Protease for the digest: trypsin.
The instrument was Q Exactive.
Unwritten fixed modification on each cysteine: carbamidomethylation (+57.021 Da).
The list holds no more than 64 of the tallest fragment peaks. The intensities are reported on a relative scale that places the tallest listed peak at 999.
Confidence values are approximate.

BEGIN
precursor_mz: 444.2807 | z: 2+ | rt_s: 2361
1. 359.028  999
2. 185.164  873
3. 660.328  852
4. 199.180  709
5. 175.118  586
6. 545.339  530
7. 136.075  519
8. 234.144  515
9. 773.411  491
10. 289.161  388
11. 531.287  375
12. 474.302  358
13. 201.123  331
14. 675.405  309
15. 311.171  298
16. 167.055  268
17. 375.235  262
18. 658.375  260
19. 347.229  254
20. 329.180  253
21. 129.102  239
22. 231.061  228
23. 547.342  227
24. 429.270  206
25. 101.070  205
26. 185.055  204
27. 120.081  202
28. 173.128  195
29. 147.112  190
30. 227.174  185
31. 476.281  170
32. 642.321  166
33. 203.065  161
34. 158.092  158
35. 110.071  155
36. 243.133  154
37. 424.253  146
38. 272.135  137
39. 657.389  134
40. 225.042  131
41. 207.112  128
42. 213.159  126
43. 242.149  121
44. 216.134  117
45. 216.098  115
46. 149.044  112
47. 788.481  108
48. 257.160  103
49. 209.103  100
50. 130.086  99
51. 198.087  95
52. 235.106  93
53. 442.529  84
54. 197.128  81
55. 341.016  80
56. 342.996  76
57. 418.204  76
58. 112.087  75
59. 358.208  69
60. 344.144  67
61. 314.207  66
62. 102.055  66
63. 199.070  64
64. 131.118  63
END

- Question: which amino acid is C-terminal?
  Lysine, written K.

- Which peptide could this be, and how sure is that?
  {"VLQSIISK": 0.99}

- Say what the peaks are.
  147.112 y1
234.144 y2
347.229 y3
547.342 y5
675.405 y6
788.481 y7
213.159 b2
129.102 y1-H2O
130.086 y1-NH3
216.134 y2-H2O
657.389 y6-H2O
658.375 y6-NH3
185.164 a2
311.171 internal LQS-H2O
314.207 internal SII
329.180 internal LQS
101.070 immonium Q
Likely also present: ILELENR, 2+, precursor 443.75. Ions: y1 175.118, b2 227.174, y2 289.161, y3 418.204, y4 531.287, y5 660.328, y6 773.411